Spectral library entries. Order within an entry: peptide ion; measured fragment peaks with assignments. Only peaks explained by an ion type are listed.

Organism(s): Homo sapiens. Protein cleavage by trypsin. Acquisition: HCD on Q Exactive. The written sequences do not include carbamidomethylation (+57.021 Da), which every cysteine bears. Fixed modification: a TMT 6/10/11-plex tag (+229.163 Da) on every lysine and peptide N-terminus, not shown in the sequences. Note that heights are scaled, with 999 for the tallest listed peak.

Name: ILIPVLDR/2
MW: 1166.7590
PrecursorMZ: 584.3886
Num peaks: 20
112.088 76 imm. R-NH3
158.093 114 y1-NH3
169.134 130 int. PV-CO
175.120 999 y1
197.129 145 int. PV
230.171 984 tag ion
273.120 116 y2-NH3
310.214 90 int. IPV
315.260 295 a1
343.255 518 b1
386.204 124 y3-NH3
425.242 97 int. PVLD
456.340 696 b2
569.424 738 b3
582.327 152 y5-NH3
599.353 310 y5
712.437 121 y6
765.546 169 b5
825.522 317 y7
993.651 70 b7
Posterior probability: 99%

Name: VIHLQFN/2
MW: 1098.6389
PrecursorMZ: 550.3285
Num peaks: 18
101.072 195 imm. Q
110.072 747 imm. H
120.081 237 imm. F
133.061 194 y1
230.171 205 tag ion
242.151 60 int. LQ
251.151 49 int. IH
263.103 44 y2-NH3
280.130 59 y2
301.245 140 a1
329.239 408 b1
346.738 95 b4++
390.178 35 y3-H2O
410.767 107 b5++
414.329 77 a2
442.324 999 b2
579.384 868 b3
692.468 178 b4
Posterior probability: 98%